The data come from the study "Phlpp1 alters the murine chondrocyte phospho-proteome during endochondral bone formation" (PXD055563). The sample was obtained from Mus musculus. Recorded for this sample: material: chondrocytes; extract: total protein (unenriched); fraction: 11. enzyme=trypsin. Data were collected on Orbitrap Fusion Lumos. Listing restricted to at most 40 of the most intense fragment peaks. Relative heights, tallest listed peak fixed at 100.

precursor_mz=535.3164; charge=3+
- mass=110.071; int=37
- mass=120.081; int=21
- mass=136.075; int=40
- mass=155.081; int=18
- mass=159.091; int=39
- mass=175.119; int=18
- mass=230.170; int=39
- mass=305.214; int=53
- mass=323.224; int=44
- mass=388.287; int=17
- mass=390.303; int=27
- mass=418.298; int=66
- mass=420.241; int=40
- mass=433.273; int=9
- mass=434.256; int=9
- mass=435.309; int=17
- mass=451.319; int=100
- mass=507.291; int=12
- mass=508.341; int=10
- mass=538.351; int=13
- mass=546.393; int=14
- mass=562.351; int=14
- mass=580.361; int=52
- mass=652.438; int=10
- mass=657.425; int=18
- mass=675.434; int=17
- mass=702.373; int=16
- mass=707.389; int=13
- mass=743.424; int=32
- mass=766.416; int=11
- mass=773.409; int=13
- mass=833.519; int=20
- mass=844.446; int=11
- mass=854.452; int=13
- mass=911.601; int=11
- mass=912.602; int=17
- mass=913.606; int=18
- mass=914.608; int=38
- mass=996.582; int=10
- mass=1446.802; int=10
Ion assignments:
y1+ +K[TMTpro] 451.319
y2+ +E 580.361
y3+ +Y 743.424
b2+ +IK[TMTpro] 546.393
b3+ +E 675.434
y2-H2O+ 562.351
b3-H2O+ 657.425
imm(Y) 136.075
imm(W) 159.091
intact tag 305.214
Sequences that fit:
1) IK[TMTpro]EWYEK[TMTpro] (prob. 99%)
PTMs: a TMTpro tag on K2 and a TMTpro tag on K7
Elemental formula: C64[13C]14H120N12[15N]4O19
Precursor mass error: +0.4 ppm
Cleavages seen: 5 of 6
Observed mass: 1602.927 Da